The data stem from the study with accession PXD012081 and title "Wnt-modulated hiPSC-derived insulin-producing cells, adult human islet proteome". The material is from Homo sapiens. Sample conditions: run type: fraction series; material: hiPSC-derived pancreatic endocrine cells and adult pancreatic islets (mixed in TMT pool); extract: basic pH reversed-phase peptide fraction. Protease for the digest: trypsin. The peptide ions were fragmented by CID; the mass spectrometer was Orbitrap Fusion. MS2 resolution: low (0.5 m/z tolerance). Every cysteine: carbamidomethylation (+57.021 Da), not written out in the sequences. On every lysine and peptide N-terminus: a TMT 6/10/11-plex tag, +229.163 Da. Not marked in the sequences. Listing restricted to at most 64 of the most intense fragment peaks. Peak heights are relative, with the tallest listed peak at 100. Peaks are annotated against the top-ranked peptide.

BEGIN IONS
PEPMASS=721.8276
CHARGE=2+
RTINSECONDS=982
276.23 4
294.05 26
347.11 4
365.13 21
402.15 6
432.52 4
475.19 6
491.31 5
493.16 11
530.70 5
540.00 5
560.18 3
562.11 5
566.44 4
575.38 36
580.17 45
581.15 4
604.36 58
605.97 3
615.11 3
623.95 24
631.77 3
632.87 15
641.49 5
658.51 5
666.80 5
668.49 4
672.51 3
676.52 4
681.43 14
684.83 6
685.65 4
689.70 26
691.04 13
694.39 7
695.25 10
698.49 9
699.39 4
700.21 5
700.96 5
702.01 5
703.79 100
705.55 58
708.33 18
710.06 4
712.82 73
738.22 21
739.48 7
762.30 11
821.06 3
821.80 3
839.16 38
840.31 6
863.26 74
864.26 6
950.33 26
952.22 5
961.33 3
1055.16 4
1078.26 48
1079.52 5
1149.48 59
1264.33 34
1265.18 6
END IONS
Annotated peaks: {"294.05": "y2 +DC", "365.13": "y3 +A", "493.16": "y4 +Q", "580.17": "y5 +S", "681.43": "y6 +T", "738.22": "y7 +G", "839.16": "y8 +T", "952.22": "y9 +I", "491.31": "b2 +NM(+15.99)", "604.36": "b3 +I", "705.55": "b4 +T", "762.30": "b5 +G", "863.26": "b6 +T", "950.33": "b7 +S", "1078.26": "b8 +Q", "1149.48": "b9 +A", "1264.33": "b10 +D", "347.11": "y3-H2O", "475.19": "y4-H2O", "562.11": "y5-H2O", "712.82": "parent-H2O++", "581.15": "y5 M+1", "840.31": "y8 M+1", "864.26": "b6 M+1", "1265.18": "b10 M+1"}
Likeliest peptide: NM(+15.99)ITGTSQADC
Confidence: 0.99
PTMs: oxidation on M2
Molecular formula: C53[13C]4H96N15[15N]O23S2
Calculated monoisotopic mass: 1441.6380 Da
Precursor mass error: +1.8 ppm
Backbone bonds with an ion: 9 of 10
Neutral mass: 1441.641 Da
Termini: one end was not made by the enzyme
Residues the ladder does not order: N1-M2